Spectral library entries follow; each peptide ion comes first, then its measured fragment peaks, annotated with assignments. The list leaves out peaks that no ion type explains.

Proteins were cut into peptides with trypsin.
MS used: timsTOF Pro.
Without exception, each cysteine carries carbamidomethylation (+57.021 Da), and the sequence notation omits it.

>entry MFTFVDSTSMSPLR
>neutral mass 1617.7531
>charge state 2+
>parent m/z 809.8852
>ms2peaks
(251.118,10%) = a2|(279.114,5%) = b2|(348.190,5%) = internal TFV|(362.152,15%) = b3-H2O|(380.159,26%) = b3|
(472.286,7%) = y4|(495.259,6%) = internal FTFV|(509.220,11%) = b4-H2O|(603.328,8%) = y5|(626.300,7%) = b5|
(690.357,25%) = y6|(735.354,6%) = y13-H2O^2+|(791.408,15%) = y7|(800.875,6%) = prec-H2O^2+|(878.436,34%) = y8|
(975.450,6%) = y9-H2O|(993.463,100%) = y9|(1092.533,58%) = y10|(1239.597,21%) = y11|(1340.651,6%) = y12
Confidence in the match: 0.99